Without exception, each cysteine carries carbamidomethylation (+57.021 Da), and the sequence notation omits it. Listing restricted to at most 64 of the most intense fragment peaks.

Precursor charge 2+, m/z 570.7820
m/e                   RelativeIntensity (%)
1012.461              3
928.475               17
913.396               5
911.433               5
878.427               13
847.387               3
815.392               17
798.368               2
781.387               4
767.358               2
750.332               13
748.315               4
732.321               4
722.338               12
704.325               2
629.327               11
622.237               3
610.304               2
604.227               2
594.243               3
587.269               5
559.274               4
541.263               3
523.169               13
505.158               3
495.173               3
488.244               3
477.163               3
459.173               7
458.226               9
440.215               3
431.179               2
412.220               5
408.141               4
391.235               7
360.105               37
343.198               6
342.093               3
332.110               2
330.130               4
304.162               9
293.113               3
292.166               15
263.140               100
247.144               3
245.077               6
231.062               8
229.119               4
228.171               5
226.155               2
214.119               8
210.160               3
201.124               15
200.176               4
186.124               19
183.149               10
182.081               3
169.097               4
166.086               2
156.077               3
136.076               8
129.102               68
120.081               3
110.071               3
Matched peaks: 263.14 y2, 360.11 int DDE, 878.43 b7, 523.17 int DDEY, 750.33 b6, 722.34 a6, 458.23 b4, 136.08 Imm-Y, 391.24 y3, 459.17 int VDDE, 343.20 b3, 228.17 b2, 913.40 y7, 587.27 b5, 200.18 a2, 408.14 int DEY, 559.27 a5, 732.32 b6-H2O, 330.13 int VDD, 440.22 b4-H2O, 210.16 b2-H2O, 120.08 Imm-F, 342.09 int DDE-H2O, 488.24 b8 2+, 1012.46 y8, 798.37 y6, 166.09 y1
Top candidate: KVDDEYKPF
Chance of being right: 0.99
Other contenders: none
PTMs: none | Elemental formula: C53H77N11O17 | Error: -0.4 ppm | Share of listed intensity explained: 50% | Cleavages seen: 8 of 8 | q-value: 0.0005 | Protein: Inositol-3-phosphate synthase (inos-1, G5ED01) | Position in protein: 452-460 | Species: Caenorhabditis elegans | Order not fixed by the main ion series: none

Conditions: Taxon: Caenorhabditis elegans. Digestion of the proteins employed chymotrypsin.